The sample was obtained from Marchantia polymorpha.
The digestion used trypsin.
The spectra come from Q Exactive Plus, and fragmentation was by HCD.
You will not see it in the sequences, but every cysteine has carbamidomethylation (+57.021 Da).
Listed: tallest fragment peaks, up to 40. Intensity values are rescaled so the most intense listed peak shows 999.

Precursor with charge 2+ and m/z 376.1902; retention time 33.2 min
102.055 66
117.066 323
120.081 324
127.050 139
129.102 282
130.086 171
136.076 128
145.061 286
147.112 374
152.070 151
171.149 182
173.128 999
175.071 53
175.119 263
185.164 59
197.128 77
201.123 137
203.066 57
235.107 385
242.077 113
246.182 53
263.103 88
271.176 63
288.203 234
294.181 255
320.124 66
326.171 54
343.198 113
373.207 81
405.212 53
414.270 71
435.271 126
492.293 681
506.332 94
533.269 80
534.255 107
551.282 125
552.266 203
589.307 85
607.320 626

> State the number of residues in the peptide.
Residue count: 7.

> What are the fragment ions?
175.119 = y1 +R, 288.203 = y2 +L, 435.271 = y3 +F, 492.293 = y4 +G, 607.320 = y5 +D, 145.061 = b2 +GS, 271.176 = y2-NH3, 589.307 = y5-H2O, 127.050 = b2-H2O, 242.077 = b3-H2O, 117.066 = a2, 175.071 = SD-CO internal, 203.066 = SD internal, 320.124 = DGF internal, 120.081 = imm. F

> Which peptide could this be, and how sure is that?
#1 GSDGFLR (firm, 99%)

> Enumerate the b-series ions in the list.
b2.

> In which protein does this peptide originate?
Clp R domain-containing protein (AXG93_3988s1100, A0A176VLV1), residues 169 to 175.

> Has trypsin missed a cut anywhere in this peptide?
No missed cleavages.